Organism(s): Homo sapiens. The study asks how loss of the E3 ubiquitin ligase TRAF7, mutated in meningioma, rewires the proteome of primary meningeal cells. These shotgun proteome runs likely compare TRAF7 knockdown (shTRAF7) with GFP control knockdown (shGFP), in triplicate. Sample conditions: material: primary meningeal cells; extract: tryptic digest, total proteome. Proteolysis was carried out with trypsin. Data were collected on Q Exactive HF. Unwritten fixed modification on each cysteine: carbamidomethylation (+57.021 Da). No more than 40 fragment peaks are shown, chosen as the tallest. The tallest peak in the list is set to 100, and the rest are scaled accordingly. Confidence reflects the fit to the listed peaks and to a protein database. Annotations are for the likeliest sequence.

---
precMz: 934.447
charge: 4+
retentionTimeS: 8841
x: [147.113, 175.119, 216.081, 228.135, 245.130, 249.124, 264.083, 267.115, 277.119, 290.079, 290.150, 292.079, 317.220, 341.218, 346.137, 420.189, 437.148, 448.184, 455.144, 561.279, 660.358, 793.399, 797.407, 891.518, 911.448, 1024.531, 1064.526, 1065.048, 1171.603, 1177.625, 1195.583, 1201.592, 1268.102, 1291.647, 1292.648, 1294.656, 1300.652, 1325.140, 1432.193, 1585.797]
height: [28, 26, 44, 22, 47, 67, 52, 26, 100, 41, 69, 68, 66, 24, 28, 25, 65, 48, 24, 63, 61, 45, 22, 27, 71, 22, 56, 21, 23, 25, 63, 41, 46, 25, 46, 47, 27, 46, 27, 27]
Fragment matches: y1 = 147.113, y3 = 317.220, y5 = 561.279, y6 = 660.358, y7 = 797.407, y8 = 911.448, y9 = 1024.531, y10 = 1171.603, y11 = 1300.652, y21 2+ = 1268.102, b3 = 290.150, y20-H2O 2+ = 1201.592, int. FEC = 437.148
Peptide matches:
  AAFECMYTLLDSCLDRLDIFEFLNHVEDGLK (confidence 0.90)
Mods: only the fixed ones; Calculated mass: 3733.7466 Da; Bond coverage: 11 of 30; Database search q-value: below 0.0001; From protein: Cullin-associated NEDD8-dissociated protein 1 (CAND1, Q86VP6); Taxon: Homo sapiens; Precursor neutral mass: 3733.759 Da